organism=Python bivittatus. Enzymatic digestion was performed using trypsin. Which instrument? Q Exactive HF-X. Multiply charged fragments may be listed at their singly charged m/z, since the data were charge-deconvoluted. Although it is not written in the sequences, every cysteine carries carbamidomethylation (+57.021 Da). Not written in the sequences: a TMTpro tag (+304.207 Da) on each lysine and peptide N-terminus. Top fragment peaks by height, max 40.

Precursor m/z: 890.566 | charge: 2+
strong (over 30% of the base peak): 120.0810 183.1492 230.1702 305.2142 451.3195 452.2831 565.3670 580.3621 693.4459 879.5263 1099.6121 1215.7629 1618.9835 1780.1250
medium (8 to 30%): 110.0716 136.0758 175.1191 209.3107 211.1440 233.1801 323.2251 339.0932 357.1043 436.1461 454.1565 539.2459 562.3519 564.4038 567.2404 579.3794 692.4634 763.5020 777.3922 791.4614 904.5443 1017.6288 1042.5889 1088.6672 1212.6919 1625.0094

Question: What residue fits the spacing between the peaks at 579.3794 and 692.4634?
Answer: The separation is 113.0840, consistent with leucine or isoleucine (L/I) at residue mass 113.0841.

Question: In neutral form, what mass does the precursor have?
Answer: It is 1779.117 Da, since (m/z − 1.00728) × 2 gives that value.

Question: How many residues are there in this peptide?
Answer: 10 residues in total.

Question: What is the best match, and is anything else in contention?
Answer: FLPEILALQK [0.99]

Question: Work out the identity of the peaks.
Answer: {"y1": 451.3195, "y2": 579.3794, "y3": 692.4634, "y4": 763.5020, "y8": 1215.7629, "b1": 452.2831, "b2": 565.3670, "b4": 791.4614, "b5": 904.5443, "b6": 1017.6288, "b7": 1088.6672, "y2-NH3": 562.3519, "precursor": 1780.1250, "immonium F": 120.0810, "whole tag": 305.2142}

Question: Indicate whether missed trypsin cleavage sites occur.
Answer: No missed sites.